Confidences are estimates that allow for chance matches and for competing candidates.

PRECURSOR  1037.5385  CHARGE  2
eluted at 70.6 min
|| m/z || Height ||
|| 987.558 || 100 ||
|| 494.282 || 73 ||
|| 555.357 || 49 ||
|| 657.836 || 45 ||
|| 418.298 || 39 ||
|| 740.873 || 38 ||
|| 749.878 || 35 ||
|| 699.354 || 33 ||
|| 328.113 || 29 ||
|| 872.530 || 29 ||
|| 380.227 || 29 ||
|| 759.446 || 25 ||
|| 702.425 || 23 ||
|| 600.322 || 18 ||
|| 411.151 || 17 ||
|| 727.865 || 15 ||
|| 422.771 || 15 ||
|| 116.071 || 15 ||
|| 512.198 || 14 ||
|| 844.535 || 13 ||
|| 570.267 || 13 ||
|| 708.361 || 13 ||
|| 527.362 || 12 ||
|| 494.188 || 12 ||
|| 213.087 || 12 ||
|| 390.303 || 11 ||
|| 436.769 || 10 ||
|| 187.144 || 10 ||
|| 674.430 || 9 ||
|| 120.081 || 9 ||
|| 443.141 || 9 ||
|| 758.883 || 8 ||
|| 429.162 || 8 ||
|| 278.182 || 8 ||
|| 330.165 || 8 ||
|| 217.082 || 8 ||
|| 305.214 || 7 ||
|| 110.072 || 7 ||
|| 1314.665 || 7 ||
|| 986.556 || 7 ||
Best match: (tmtpro)-LHFGIDPDDTTITDLP - confident
Formula: C87[13C]7H145N19[15N]2O31; Calculated monoisotopic mass: 2073.0591 Da; Precursor error: +1.6 ppm; Share of listed intensity explained: 69%; Bonds covered: 11 of 15; Neutral mass: 2073.062 Da; Stretches of unproven order: P7-D8, I12-L15
Annotation: b6 987.558; b2 555.357; b9++ 657.836; b1 418.298; b11-H2O++ 749.878; b10-H2O++ 699.354; int DPD 328.113; b5 872.530; b4 759.446; b3 702.425; b8++ 600.322; y1 116.071; a5 844.535; b10++ 708.361; a2 527.362; int DP 213.087; a1 390.303; a3 674.430; F immonium 120.081; int DPDD 443.141; b11++ 758.883; int PDDT 429.162; int ITD 330.165; int DT 217.082; cleaved tag 305.214; H immonium 110.072; b9 1314.665

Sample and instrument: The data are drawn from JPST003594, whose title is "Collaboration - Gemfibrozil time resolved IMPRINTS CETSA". The analysed material came from Homo sapiens. Sample conditions: strain: PC3; fraction: 7. Enzyme: trypsin. The measurements used Q Exactive as the mass spectrometer and HCD for fragmentation.